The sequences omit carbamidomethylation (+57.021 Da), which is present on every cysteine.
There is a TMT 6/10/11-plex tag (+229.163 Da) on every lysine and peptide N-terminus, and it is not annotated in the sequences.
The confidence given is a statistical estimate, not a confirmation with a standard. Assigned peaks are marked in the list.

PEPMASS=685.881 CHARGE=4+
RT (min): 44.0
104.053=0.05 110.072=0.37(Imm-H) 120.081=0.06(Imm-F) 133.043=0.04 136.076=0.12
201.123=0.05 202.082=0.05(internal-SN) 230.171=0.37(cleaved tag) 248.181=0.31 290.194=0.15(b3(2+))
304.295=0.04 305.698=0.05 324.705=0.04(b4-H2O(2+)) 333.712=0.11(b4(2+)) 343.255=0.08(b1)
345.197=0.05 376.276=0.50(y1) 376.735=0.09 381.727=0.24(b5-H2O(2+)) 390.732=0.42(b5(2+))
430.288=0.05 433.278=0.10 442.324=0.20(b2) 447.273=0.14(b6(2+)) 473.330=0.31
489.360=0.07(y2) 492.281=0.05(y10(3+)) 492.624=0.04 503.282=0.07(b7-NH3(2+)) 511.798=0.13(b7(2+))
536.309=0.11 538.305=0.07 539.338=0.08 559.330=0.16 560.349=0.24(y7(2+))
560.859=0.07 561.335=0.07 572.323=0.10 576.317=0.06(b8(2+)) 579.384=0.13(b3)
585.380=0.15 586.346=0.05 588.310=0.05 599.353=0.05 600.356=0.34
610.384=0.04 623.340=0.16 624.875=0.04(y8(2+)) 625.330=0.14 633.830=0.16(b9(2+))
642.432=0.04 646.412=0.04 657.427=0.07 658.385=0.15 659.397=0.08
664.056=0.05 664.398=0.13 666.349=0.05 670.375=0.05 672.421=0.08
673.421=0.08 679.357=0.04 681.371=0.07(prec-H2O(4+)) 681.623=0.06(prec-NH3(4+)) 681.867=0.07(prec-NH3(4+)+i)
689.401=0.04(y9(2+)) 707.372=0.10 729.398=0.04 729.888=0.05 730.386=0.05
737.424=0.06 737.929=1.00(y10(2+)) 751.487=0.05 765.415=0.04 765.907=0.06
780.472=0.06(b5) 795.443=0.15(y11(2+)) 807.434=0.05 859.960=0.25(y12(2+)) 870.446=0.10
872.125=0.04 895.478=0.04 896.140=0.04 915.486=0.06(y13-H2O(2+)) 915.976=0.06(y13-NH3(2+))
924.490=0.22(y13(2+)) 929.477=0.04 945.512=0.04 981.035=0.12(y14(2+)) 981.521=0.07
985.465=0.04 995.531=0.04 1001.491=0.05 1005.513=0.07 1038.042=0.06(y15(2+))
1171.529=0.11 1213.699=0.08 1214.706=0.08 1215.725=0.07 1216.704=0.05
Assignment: LVHSNLEEDPEEVRVEFIK [99%]
Elemental formula: C117[13C]8H200N28[15N]2O38
Matched intensity: 53%
Bond coverage: 14 of 18
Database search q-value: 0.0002
Species: Rattus norvegicus
Neutral mass: 2739.495 Da
Order taken from the database: V13-F17

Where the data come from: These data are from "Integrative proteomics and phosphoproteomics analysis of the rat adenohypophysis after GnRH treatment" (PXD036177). The sample was obtained from Rattus norvegicus. Conditions of this sample: material: adenohypophysis; multiplexed conditions: negative control and GnRH (gonadorelin) treated. Peptides were produced with trypsin as the protease. Data were collected with HCD fragmentation on Q Exactive HF.